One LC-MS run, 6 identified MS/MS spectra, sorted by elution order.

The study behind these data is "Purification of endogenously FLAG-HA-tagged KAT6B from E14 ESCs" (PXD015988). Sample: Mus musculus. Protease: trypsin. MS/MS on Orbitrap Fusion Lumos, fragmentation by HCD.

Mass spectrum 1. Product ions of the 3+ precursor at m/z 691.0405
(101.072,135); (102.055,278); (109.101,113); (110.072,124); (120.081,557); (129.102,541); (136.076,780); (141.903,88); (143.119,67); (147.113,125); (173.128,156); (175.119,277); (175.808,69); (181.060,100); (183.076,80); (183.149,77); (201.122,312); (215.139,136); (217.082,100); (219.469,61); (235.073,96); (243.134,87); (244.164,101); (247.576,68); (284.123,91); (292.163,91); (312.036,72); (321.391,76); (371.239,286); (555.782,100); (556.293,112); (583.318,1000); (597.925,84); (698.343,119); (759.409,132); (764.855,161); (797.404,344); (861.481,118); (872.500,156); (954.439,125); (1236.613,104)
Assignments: {"y1 +R": 175.119, "y3 +VP": 371.239, "y5 +PD": 583.318, "y5^2": 292.163, "y6 +D": 698.343, "y7 +V": 797.404, "b7": 759.409, "b8 +I": 872.500, "Imm-Q": 101.072, "Imm-E": 102.055, "Imm-F": 120.081}
Proposed sequence: KFQVGQAIEATVVDPDVPR at M+2
P(correct): 0.90
Intensity explained: 44%; Species: Mus musculus

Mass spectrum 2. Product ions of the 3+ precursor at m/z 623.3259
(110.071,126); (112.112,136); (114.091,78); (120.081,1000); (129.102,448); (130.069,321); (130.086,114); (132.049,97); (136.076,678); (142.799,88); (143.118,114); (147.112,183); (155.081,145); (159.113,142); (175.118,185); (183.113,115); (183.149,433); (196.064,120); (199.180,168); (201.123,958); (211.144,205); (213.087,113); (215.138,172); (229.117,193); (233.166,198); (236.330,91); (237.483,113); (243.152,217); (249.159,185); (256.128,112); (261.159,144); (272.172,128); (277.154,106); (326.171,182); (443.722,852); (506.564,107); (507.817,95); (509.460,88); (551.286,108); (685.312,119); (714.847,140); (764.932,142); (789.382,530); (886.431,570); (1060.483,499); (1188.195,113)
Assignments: {"y1 +R": 175.118, "y8": 789.382, "y9 +P": 886.431, "y9^2": 443.722, "y11 +SS": 1060.483, "y15^2": 714.847, "b2 +DL": 229.117, "b3 +P": 326.171, "a2": 201.123, "internal PGT": 256.128}
Proposed sequence: DLPIPGTISSPGGGNLESR at M+1
P(correct): 0.90
Intensity explained: 38%

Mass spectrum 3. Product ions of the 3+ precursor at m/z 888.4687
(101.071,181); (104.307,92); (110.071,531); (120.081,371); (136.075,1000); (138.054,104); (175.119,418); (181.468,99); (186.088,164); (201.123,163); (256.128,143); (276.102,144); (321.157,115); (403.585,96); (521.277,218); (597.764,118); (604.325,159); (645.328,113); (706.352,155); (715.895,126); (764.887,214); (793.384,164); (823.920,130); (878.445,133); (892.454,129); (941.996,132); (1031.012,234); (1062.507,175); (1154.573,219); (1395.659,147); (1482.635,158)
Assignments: {"y1 +R": 175.119, "y5": 604.325, "y9": 1062.507, "b10^2": 521.277, "b13^2 +ILY": 715.895, "internal NA": 186.088, "Imm-H": 110.071, "Imm-Y": 136.075}
Proposed sequence: VLHADVAPTHILYAVNASWVGLC(+57.02)R at M+1
P(correct): 0.90
Intensity explained: 44%; Species: Mus musculus

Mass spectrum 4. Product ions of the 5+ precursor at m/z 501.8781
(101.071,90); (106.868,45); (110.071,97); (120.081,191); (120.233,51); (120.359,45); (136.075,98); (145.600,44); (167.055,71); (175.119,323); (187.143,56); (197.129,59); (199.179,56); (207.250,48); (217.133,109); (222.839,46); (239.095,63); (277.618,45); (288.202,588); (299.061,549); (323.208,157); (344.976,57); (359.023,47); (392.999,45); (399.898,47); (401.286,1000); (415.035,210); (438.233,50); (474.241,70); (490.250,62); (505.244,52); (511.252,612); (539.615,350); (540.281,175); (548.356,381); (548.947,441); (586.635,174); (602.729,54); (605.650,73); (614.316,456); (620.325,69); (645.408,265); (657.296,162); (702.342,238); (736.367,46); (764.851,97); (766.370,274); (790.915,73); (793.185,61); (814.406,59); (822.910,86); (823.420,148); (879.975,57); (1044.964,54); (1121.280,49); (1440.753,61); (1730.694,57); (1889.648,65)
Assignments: {"y1 +R": 175.119, "y2 +L": 288.202, "y3 +L": 401.286, "y4 +F": 548.356, "y5 +P": 645.408, "y5^2": 323.208, "b5": 657.296, "b11^2": 702.342, "b12^2 +Q": 766.370, "b12^3": 511.252, "b13^2 +I": 822.910, "b13^3": 548.947, "b14^3 +L": 586.635, "b15^3 +T": 620.325, "b13-17^2": 814.406, "Imm-Q": 101.071, "Imm-H": 110.071, "Imm-F": 120.081}
Proposed sequence: EREQNVLHM(+15.99)LHQILTPFLLR at M+2
P(correct): 0.98
Intensity explained: 57%; Species: Mus musculus

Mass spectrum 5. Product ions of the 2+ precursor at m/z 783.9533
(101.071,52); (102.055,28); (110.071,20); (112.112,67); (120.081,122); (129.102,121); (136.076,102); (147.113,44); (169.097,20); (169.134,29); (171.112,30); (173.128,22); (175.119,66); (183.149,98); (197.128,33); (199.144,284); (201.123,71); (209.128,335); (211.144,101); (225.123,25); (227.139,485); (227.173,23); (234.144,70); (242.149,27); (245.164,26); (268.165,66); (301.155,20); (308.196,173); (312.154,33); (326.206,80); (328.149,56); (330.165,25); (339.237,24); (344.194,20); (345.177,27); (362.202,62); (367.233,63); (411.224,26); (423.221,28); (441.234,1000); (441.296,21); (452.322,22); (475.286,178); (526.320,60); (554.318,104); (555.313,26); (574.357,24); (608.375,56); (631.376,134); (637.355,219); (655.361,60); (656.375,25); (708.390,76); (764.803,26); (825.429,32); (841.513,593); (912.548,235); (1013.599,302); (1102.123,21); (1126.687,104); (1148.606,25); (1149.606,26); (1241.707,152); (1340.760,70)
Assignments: {"y1 +K": 147.113, "y2 +S": 234.144, "y3 +Q": 362.202, "y4 +L": 475.286, "y5 +V": 574.357, "y6 +G": 631.376, "y8 +PL": 841.513, "y9 +A": 912.548, "y10 +T": 1013.599, "y11 +L": 1126.687, "y12 +D": 1241.707, "b2 +(+26.02)-LS": 227.139, "b3 +V": 326.206, "b4 +D": 441.234, "b5 +L": 554.318, "b6 +T": 655.361, "y1-18": 129.102, "y3-18": 344.194, "y3-17": 345.177, "b2-18": 209.128, "b3-18": 308.196, "b4-18": 423.221, "b6-18": 637.355, "b7-18": 708.390, "a1": 112.112, "a2": 199.144, "a5": 526.320, "internal AP": 169.097, "internal LG": 171.112, "internal PL-28": 183.149, "internal PL": 211.144, "internal LQ": 242.149, "internal PLG": 268.165, "internal DLT-18": 312.154, "internal DLT": 330.165, "internal PLGV": 367.233, "internal PLGVLQ": 608.375, "Imm-Q": 101.071}
Proposed sequence: (+26.02)-LSVDLTAPLGVLQSK
P(correct): 0.85
Competing matches: other [0.15]
Intensity explained: 85%; Species: Mus musculus

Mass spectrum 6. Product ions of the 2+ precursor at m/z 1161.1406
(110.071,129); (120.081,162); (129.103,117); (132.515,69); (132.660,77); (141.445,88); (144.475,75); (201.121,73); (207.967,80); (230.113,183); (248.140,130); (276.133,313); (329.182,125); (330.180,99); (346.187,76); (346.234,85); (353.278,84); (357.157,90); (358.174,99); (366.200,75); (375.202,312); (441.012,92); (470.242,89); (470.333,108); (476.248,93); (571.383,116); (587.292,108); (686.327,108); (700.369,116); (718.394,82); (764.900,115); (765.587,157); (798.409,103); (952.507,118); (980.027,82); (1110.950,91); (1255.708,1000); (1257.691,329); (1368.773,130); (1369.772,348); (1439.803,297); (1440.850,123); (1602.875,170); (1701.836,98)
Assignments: {"y4": 470.333, "y5 +T": 571.383, "y11": 1255.708, "y12 +L": 1368.773, "y13 +A": 1439.803, "y14 +Y": 1602.875, "b2 +QF": 276.133, "b3 +V": 375.202, "b4 +T": 476.248, "y1-18": 129.103, "b3-17": 358.174, "b5-17": 587.292, "b6-17": 700.369, "a2": 248.140, "internal VT": 201.121, "internal TQ": 230.113, "internal VTQ": 329.182, "internal PC(+57.02)V": 357.157, "internal LPC(+57.02)V": 470.242, "Imm-F": 120.081, "y12+i": 1369.772}
Proposed sequence: QFVTQLYALPC(+57.02)VLSQTPLLK at M+2
P(correct): 0.90
Intensity explained: 63%; Species: Mus musculus